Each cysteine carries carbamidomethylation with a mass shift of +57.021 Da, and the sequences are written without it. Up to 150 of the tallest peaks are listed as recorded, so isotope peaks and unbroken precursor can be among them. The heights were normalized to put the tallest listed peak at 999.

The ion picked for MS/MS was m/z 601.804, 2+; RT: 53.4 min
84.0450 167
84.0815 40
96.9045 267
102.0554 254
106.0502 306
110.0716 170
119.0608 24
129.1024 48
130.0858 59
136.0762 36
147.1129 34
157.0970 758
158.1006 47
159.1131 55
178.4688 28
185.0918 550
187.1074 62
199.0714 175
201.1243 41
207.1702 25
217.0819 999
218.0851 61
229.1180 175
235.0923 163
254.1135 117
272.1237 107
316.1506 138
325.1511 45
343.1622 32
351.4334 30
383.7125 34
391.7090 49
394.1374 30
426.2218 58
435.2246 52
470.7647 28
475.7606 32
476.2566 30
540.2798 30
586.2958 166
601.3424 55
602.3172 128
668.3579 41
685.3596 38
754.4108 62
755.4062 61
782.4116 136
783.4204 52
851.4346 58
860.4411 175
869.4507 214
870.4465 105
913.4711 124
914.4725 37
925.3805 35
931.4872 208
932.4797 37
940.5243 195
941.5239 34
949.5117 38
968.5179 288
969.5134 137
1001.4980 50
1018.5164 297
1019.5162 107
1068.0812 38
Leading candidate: SPSASRPVSVES
Posterior probability: 0.99
Mods: none | Share of listed intensity explained: 81% | Bond coverage: 8 of 11 | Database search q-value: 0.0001
Marked peaks: 106.05 -> y1, 235.09 -> y2, 860.44 -> y8, 931.49 -> y9, 1018.52 -> y10, 185.09 -> b2, 272.12 -> b3, 343.16 -> b4, 586.30 -> b6, 782.41 -> b8, 391.71 -> b8++, 869.45 -> b9, 435.22 -> b9++, 968.52 -> b10, 217.08 -> y2-H2O, 316.15 -> y3-H2O, 913.47 -> y9-H2O, 1001.50 -> y10-NH3, 254.11 -> b3-H2O, 325.15 -> b4-H2O, 851.43 -> b9-H2O, 426.22 -> b9-H2O++, 475.76 -> b10-H2O++, 540.28 -> b11-H2O++, 157.10 -> a2, 940.52 -> a10, 159.11 -> VS-CO internal, 187.11 -> VS internal, 201.12 -> VE-CO internal, 229.12 -> VE internal, 84.05 -> imm. E-H2O, 102.06 -> imm. E, 158.10 -> a2 M+1, 218.09 -> y2-H2O M+1, 783.42 -> b8 M+1, 870.45 -> b9 M+1, 914.47 -> y9-H2O M+1, 941.52 -> a10 M+1, 969.51 -> b10 M+1, 1019.52 -> y10 M+1

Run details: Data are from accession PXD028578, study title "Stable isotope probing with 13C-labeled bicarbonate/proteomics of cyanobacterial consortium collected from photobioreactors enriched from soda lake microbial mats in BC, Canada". Cell pellets lysed in SDT buffer with bead beating and heating; FASP tryptic digestion; nanoLC on 50 cm PepMap C18 column, 260 min gradient, Q Exactive Plus Orbitrap; 13C/12C of peptides by Calis-p. Sample conditions: organism: cyanobacterial consortium (Candidatus Phormidium alkaliphilum with heterotrophic bacteria); material: cell pellet; treatment: 13C-bicarbonate (2% 13C); setting: stirred photobioreactor, 16:8 h light:dark. The protease used was trypsin. The fragmentation method was HCD.